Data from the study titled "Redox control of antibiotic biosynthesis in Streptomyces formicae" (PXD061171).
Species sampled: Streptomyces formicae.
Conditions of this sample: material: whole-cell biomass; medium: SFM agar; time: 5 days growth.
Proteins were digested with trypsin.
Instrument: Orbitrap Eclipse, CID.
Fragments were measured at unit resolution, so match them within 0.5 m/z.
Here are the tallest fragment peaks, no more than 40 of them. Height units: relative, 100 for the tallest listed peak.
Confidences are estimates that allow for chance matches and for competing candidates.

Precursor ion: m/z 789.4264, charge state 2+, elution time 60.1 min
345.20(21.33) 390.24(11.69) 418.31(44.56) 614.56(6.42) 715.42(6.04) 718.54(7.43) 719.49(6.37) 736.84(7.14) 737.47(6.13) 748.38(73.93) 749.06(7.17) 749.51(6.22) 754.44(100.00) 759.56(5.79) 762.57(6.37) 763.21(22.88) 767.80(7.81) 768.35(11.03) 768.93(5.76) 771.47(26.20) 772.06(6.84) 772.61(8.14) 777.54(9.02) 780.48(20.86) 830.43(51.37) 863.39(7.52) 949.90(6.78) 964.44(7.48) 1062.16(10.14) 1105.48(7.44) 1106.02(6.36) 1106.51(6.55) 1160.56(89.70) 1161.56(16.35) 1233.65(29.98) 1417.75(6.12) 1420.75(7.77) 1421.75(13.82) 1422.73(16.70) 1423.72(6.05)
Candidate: [+304.2071]-LPVTDSGGSDGIR
How sure: 90%
Lower-ranked matches: none
PTMs: a TMTpro tag on the N-terminus; Chemical formula: C60[13C]7H113N17[15N]2O24; Matched intensity: 53%; Organism: Streptomyces formicae; Order taken from the database: P2-V3, S6-D10, G11-R13
Peak assignments:
345.20(21.33) [y3] 390.24(11.69) [a1] 418.31(44.56) [b1] 614.56(6.42) [b3] 715.42(6.04) [b4] 718.54(7.43) [?] 719.49(6.37) [?] 736.84(7.14) [?] 737.47(6.13) [?] 748.38(73.93) [y8] 749.06(7.17) [?] 749.51(6.22) [?] 754.44(100.00) [?] 759.56(5.79) [?] 762.57(6.37) [?] 763.21(22.88) [?] 767.80(7.81) [?] 768.35(11.03) [?] 768.93(5.76) [?] 771.47(26.20) [?] 772.06(6.84) [?] 772.61(8.14) [?] 777.54(9.02) [?] 780.48(20.86) [precursor-H2O++] 830.43(51.37) [b5] 863.39(7.52) [y9] 949.90(6.78) [?] 964.44(7.48) [y10] 1062.16(10.14) [?] 1105.48(7.44) [?] 1106.02(6.36) [?] 1106.51(6.55) [?] 1160.56(89.70) [y12] 1161.56(16.35) [y12 M+1] 1233.65(29.98) [b10] 1417.75(6.12) [?] 1420.75(7.77) [?] 1421.75(13.82) [?] 1422.73(16.70) [?] 1423.72(6.05) [?]